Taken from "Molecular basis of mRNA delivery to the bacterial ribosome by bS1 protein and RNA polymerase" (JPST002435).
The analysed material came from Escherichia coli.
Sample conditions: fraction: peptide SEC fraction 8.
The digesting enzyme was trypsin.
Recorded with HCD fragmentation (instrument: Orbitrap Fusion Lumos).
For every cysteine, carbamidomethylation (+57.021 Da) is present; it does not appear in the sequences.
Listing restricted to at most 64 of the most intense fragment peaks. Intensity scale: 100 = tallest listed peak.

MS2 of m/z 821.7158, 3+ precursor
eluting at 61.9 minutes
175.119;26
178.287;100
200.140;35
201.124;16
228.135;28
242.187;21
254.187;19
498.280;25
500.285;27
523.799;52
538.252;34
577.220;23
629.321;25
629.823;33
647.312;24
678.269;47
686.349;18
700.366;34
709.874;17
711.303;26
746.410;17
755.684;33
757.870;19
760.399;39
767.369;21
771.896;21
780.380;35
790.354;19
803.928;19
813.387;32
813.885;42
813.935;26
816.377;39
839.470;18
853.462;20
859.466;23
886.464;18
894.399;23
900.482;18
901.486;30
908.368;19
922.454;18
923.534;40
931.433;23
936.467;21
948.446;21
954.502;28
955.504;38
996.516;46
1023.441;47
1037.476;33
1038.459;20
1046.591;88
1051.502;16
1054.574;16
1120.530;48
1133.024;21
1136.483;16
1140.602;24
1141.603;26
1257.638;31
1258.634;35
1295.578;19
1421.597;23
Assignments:
| m/z | ion |
|---|---|
| 175.119 | y1 |
| 498.280 | y4 |
| 839.470 | y7 |
| 954.502 | y8 |
| 1140.602 | y10 |
| 577.220 | b5 |
| 678.269 | b6 |
| 1141.603 | y10 13C |
Shortlist: {"CPQ[Ammonia-loss]HATPMAQSMSVDEVLSHVR": "less likely"}